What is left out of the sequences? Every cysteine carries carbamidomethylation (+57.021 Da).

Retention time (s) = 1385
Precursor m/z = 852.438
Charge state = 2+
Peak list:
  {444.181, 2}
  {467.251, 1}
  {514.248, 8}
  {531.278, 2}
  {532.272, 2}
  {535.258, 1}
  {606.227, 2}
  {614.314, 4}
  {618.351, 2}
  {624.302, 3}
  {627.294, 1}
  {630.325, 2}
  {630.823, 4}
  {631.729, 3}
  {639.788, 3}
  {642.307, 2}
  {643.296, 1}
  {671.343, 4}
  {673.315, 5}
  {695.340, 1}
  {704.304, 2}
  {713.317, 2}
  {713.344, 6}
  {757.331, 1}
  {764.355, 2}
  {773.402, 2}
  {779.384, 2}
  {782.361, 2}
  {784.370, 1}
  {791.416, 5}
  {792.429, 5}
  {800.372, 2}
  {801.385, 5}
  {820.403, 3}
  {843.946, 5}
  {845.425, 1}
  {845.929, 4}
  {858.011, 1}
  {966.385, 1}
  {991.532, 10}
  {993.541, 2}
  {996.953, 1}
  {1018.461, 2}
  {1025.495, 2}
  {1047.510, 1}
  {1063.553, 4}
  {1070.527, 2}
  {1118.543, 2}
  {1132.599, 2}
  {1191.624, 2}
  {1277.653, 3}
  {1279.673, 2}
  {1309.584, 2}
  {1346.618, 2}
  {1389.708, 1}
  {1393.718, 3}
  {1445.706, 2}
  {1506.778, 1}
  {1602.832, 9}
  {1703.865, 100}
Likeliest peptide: TPLDSQASLSSEEVIK [90%]
PTMs: none
Molecular formula: C72H122N18O29
Explained intensity: 62%
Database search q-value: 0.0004
Observed mass: 1702.861 Da
Annotated peaks: y7 at 791.416, y9 at 991.532, y12 at 1277.653, y15 at 1602.832, b5 at 514.248, b6 at 642.307, b7 at 713.344, b8 at 800.372, y7-H2O at 773.402, y12-H2O++ at 630.325, y12-NH3++ at 630.823, b6-H2O at 624.302, b7-H2O at 695.340, b8-H2O at 782.361, a6 at 614.314, p at 1703.865

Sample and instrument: Sample: Nicotiana benthamiana. Recorded for this sample: material: leaf; treatment: TurboID-EYFP-p14 (bait); extract: streptavidin enrichment of biotinylated proteins; dose: 200 µM biotin; time: 40 h post-infiltration plus 6 h biotin; method: timsTOF Pro 2, DDA. Digested with trypsin.